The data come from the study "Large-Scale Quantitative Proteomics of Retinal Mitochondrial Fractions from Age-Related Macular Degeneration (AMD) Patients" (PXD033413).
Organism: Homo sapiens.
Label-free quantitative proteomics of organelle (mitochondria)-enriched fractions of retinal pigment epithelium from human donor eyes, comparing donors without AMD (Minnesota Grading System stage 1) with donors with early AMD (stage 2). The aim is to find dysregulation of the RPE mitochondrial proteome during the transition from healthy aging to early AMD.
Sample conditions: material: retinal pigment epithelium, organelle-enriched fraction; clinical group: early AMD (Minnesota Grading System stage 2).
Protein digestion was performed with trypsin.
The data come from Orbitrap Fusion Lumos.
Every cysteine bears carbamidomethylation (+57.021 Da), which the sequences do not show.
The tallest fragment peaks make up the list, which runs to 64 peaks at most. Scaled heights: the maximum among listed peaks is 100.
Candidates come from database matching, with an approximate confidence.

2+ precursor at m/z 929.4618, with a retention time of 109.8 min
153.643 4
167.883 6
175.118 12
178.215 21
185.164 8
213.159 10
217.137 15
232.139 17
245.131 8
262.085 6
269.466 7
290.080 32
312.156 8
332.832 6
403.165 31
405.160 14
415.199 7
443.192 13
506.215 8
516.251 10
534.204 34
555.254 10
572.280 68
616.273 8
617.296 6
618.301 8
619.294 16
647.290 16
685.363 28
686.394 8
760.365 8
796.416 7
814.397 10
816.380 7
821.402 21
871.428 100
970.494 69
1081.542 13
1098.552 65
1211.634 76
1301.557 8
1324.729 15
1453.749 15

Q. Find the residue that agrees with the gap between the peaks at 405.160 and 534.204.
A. Gap of 129.044 observed, consistent with residue mass 129.043 for glutamate (E).

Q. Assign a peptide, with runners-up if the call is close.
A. MLCEILQVGELPNEGR
P(correct): 99%

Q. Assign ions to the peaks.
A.
175.118 → y1
217.137 → a2
232.139 → y2
245.131 → b2
262.085 → internal CE-28
290.080 → internal CE
403.165 → internal LCE
405.160 → b3
516.251 → internal LCEI
534.204 → b4
555.254 → y5-17
572.280 → y5
619.294 → a5
647.290 → b5
685.363 → y6
760.365 → b6
814.397 → y7
871.428 → y8
970.494 → y9
1081.542 → y10-17
1098.552 → y10
1211.634 → y11
1324.729 → y12
1453.749 → y13

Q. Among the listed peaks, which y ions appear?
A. y1, y2, y5, y6, y7, y8, y9, y10, y11, y12 and y13.

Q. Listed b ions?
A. b2, b3, b4, b5 and b6.

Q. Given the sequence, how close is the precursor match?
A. The deviation from the calculated m/z of 929.4635 is -1.8 ppm.